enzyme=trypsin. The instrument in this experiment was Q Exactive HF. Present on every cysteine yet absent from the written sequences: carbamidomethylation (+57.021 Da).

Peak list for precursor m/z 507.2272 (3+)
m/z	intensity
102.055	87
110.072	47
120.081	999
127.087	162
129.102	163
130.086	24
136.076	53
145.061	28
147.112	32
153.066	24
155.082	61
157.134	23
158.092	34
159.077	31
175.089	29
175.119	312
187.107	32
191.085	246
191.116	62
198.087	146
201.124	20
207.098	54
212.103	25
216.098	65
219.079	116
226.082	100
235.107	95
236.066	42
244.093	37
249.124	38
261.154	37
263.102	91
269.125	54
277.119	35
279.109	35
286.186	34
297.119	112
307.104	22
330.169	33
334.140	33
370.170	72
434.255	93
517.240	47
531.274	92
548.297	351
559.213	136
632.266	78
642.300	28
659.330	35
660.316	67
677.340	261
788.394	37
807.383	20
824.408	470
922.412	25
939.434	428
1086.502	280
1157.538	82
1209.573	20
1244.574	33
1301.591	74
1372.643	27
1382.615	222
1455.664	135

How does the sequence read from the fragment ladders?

The precursor is at m/z 507.2272, its charge is 3+, and its neutral mass is 1518.660 Da.

From the C-terminus, the y series, with water plus one proton (19.018) as its origin:
y1 175.119: +156.101 = R
y3 434.255: +259.136 = perhaps K + M (order unknown)
y4 548.297: +114.042 = N
y5 677.340: +129.043 = E
y6 824.408: +147.068 = F
y7 939.434: +115.026 = D
y8 1086.502: +147.068 = F
y9 1157.538: +71.036 = A
y10 1244.574: +87.036 = S
y11 1301.591: +57.017 = G
Final y -> MH+: 218.08 = perhaps A + M(+15.99), or M + S (order unknown)

Together the steps give [218.08 Da]GSAFDFEN[259.136 Da]R, with each open stretch written as its mass.

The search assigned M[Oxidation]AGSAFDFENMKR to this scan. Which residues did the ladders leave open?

218.08: M[Oxidation]A, 218.073 by calculation
259.136: MK, 259.135 by calculation
Its calculated mass is 1518.660 Da, and the precursor gives 1518.660.

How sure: 99%
Interpreted peaks: y1+ 175.119; y3+ 434.255; y4+ 548.297; y5+ 677.340; y6+ 824.408; y7+ 939.434; y8+ 1086.502; y9+ 1157.538; y10+ 1244.574; y11+ 1301.591; b2+ 219.079; y1-NH3+ 158.092; y2-NH3+ 286.186; y4-NH3+ 531.274; y5-H2O+ 659.330; y5-NH3+ 660.316; y5-H2O++ 330.169; y6-NH3+ 807.383; y7-NH3+ 922.412; y11-H2O++ 642.300; b2-CH4SO+ 155.082; b3-CH4SO+ 212.103; b5-CH4SO+ 370.170; b6-CH4SO+ 517.240; b7-CH4SO+ 632.266; a2+ 191.085; int(GS) 145.061; int(SA) 159.077; int(AGS-H2O) 198.087; int(AGS) 216.098; int(EN-H2O) 226.082; int(FD-CO) 235.107; int(EN) 244.093; int(FE-CO) 249.124; int(FD) 263.102; int(FE) 277.119; int(AFD) 334.140; immonium E 102.055; immonium F 120.081